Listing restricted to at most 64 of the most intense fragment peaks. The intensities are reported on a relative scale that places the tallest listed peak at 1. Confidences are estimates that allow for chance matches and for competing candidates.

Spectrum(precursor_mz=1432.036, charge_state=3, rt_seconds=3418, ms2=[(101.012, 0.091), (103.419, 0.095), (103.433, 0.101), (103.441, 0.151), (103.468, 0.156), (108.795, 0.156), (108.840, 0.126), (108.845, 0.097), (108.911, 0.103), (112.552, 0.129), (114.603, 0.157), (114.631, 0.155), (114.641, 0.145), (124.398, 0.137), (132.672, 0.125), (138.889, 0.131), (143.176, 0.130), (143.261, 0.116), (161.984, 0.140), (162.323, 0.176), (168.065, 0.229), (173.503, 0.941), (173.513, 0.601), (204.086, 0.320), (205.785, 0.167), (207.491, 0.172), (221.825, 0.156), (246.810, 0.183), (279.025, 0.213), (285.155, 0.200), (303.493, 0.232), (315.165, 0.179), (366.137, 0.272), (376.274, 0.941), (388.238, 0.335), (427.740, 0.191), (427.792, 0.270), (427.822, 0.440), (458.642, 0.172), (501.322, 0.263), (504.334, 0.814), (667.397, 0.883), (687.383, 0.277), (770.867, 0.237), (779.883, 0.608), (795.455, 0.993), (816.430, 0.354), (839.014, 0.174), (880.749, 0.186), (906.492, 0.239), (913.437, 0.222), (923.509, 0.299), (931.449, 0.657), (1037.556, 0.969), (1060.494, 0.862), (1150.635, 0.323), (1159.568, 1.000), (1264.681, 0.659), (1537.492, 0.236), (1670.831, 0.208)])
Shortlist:
1. (+229.16)-SAIGEEDEVNGNLLETDVDGQVGTTQENLNQQYQK(+229.16) - 90%
Modifications: a TMT 6/10/11-plex tag on the N-terminus and a TMT 6/10/11-plex tag on K35; Theoretical neutral mass: 4293.0926 Da; Intensity explained: 54%; Cleavages seen: 16 of 34; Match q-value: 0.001; Protein match: Dystonin (DST, Q03001); Position in protein: 3818-3852; Species: Homo sapiens; Neutral mass: 4293.086 Da
Fragment ions:
ion	m/z
internal GNL	285.155
y1	376.274
b2	388.238
b3	501.322
y2	504.334
y3	667.397
b5	687.383
y4	795.455
b6	816.430
y5-NH3	906.492
b7-H2O	913.437
y5	923.509
b7	931.449
y6	1037.556
b8	1060.494
y7	1150.635
b9	1159.568
y8	1264.681
b14	1670.831

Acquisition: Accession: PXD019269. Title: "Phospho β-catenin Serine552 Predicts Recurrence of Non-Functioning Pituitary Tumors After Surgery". The biological source of the sample is Homo sapiens. SDS lysis of frozen tumour tissue, pooling per subgroup, trypsin digestion, TMT 4-plex labelling, basic pH RP fractionation into 12 fractions, TiO2 phosphopeptide enrichment; nanoLC-MS/MS on Orbitrap Fusion/Velos, HCD, data-dependent. Sample conditions: material: pituitary tumour tissue; clinical group: non-functioning pituitary tumour; extract: TiO2 phosphopeptide enrichment; tmt channels: non-invasive/non-recurrent (126), invasive (127, 129), recurrent (130); fraction: bRPLC fraction 7. Digestion of the proteins employed trypsin. The technique used to fragment the peptides was HCD.